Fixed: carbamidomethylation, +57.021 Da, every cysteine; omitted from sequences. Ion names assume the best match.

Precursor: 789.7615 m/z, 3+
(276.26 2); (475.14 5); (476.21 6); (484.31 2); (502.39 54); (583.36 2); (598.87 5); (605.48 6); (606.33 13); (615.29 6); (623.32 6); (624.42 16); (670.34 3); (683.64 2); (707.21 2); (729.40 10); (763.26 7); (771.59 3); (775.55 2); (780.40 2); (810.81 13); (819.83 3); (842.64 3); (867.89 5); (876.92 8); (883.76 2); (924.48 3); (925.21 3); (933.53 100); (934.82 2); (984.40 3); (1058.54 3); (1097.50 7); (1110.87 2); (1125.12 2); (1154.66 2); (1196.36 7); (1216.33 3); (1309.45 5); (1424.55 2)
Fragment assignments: 276.26 y2 | 484.31 y4-18 | 502.39 y4 | 598.87 b11^2 | 615.29 y5 | 729.40 y6 | 810.81 b15-18^2 | 819.83 b15^2 | 867.89 b16-18^2 | 876.92 b16^2 | 924.48 b17-18^2 | 933.53 b17^2 | 984.40 b9 | 1058.54 y9 | 1097.50 b10 | 1424.55 b13
Rank 1: IQDSAINELLVLDTINLPEEK (very strong, 99%)
Modifications: none
Formula: C104H175N25O37
Mass error: +1.9 ppm
Matched intensity: 68%
Species: Anaerotignum neopropionicum
Precursor neutral mass: 2366.263 Da
Stretches of unproven order: I1-L9, T14-I15, P18-E19, E20-K21

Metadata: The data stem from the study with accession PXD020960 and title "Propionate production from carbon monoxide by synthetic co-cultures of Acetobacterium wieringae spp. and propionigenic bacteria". Species listed for the study: Acetobacterium wieringae and Anaerotignum neopropionicum DSM 3847. Sample details: strain: Acetobacterium wieringae strain JM + Anaerotignum neopropionicum DSM 3847; material: cell pellet; treatment: carbon monoxide with 20 mM acetate; medium: basal medium with 1 mM formate, 0.1 g/L yeast extract, 20 mM acetate, CO/N2/CO2 (50:30:20) headspace; time: day 15; extract: SDS lysate, in-gel trypsin digest; fraction: gel slice 1. Proteolysis was carried out with trypsin. Acquisition details: instrument LTQ Orbitrap, fragmentation CID. Fragment m/z values are accurate only to about 0.5.